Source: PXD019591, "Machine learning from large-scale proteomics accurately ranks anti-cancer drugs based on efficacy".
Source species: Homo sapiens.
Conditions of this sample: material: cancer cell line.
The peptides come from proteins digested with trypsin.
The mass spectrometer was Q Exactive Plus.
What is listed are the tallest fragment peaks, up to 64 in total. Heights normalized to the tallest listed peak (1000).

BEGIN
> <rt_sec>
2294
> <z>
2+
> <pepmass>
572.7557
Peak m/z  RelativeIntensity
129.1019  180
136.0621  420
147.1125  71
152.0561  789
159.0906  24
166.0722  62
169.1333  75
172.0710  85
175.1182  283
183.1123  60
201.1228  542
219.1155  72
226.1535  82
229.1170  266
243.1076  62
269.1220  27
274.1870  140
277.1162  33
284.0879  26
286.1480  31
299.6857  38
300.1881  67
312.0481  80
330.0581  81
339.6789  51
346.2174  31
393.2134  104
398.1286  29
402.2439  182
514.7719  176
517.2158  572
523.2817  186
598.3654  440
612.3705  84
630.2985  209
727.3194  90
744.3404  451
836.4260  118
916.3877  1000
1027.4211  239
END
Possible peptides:
#1 VEGDNIY(+79.97)VR: confident
Mods: phosphorylation on Y7
Precursor mass error: +0.6 ppm
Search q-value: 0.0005
Source protein: Band 4.1-like protein 2 (EPB41L2, O43491)
Location: 617-625
Taxon: Homo sapiens
Observed mass: 1143.497 Da
Peak assignments: 175.1182 (y1 +R), 274.1870 (y2 +V), 517.2158 (y3 +Y(+79.97)), 630.2985 (y4 +I), 744.3404 (y5 +N), 916.3877 (y7 +GD), 229.1170 (b2 +VE), 727.3194 (y5-17), 1027.4211 (y8-18), 201.1228 (a2)